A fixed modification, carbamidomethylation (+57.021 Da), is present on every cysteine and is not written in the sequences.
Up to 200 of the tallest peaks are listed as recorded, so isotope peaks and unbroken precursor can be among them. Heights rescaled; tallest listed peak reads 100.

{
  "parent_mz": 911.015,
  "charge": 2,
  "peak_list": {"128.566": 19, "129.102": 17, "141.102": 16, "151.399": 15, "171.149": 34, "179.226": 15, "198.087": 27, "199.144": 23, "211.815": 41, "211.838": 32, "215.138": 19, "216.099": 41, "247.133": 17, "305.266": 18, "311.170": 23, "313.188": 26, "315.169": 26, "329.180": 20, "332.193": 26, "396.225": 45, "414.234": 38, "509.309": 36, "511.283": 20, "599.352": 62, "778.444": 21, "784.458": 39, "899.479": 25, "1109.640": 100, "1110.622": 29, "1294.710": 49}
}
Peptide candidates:
1. VVNTLGQPIDGKGPINAK, 99%
Chemical formula: C80H137N23O25
Calculated monoisotopic mass: 1820.0156 Da
Bonds covered: 8 of 17
From protein: ATP synthase subunit alpha (atpA, Q0K5M5)
Organism: Cupriavidus necator
Fragment assignments: 129.102 y1-H2O, 171.149 a2, 198.087 internal NT-H2O, 199.144 b2, 215.138 internal TL, 216.099 internal NT, 311.170 internal NTL-H2O, 313.188 b3, 315.169 y3-NH3, 329.180 internal NTL, 332.193 y3, 396.225 b4-H2O, 414.234 b4, 509.309 b5-H2O, 511.283 internal PIDGK, 599.352 y6, 784.458 y8, 1109.640 y11, 1294.710 y13

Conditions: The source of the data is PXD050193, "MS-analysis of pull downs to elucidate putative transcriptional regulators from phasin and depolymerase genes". Organism of origin: Cupriavidus necator H16. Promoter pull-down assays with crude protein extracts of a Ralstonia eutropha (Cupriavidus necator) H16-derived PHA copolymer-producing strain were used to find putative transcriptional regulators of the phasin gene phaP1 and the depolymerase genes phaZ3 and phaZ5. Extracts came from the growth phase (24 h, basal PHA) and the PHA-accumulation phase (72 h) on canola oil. The sample: strain: Re2058/pCB113 (derived from H16); material: promoter pull-down eluate from crude protein extract; medium: mineral salts medium with canola oil and urea; treatment: promoter DNA pull-down. The digesting enzyme was trypsin. Which instrument? Q Exactive HF. Charge deconvolution was applied to those fragments whose charge was readable.